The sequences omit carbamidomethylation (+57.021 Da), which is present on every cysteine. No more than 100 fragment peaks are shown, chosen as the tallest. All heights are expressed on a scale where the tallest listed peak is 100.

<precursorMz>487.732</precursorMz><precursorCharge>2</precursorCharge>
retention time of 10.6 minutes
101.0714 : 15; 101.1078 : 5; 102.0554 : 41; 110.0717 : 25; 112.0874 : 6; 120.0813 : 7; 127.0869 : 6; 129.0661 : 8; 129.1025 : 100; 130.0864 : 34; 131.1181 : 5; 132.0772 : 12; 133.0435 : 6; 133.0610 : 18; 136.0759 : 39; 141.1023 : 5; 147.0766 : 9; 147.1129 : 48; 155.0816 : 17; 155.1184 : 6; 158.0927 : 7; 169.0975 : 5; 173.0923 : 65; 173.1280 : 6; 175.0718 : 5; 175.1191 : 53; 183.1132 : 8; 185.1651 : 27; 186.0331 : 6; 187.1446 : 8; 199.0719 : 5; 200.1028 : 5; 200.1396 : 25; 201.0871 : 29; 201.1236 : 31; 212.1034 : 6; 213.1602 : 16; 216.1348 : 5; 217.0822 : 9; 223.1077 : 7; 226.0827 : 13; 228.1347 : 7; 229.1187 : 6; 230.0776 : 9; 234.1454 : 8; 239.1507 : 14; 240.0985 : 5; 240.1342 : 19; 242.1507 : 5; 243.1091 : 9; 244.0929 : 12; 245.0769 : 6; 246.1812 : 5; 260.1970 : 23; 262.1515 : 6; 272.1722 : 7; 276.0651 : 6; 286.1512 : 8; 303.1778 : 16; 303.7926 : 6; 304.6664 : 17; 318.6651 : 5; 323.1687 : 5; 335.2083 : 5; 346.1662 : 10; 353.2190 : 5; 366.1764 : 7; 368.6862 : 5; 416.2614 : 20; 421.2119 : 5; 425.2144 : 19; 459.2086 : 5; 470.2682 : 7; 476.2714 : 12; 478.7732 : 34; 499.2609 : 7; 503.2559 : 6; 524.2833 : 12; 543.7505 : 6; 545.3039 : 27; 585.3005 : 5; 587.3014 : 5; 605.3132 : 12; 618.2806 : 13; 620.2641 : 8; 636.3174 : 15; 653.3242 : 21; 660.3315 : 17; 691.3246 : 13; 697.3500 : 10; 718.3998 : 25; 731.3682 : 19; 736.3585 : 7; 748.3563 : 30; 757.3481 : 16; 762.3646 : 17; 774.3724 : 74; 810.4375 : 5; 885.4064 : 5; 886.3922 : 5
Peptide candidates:
- AENDELQR (prob. 0.99)
Formula: C38H63N13O17; Calculated mass: 973.4465 Da; Backbone bonds with an ion: 6 of 7; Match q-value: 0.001; Precursor neutral mass: 973.449 Da
Explained peaks:
m/z 175.1191: y1
m/z 303.1778: y2
m/z 416.2614: y3
m/z 545.3039: y4
m/z 660.3315: y5
m/z 774.3724: y6
m/z 201.0871: b2
m/z 158.0927: y1-NH3
m/z 286.1512: y2-NH3
m/z 757.3481: y6-NH3
m/z 885.4064: y7-H2O
m/z 886.3922: y7-NH3
m/z 173.0923: a2
m/z 101.0714: imm Q
m/z 102.0554: imm E
m/z 112.0874: imm R-NH3

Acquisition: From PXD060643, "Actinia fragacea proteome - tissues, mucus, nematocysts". The sample was sourced from Actinia fragacea. Conditions of this sample: extract: SDT buffer protein extract, trypsin digest. Enzymatic digestion was performed using trypsin. Fragmentation: HCD; instrument: Q Exactive HF.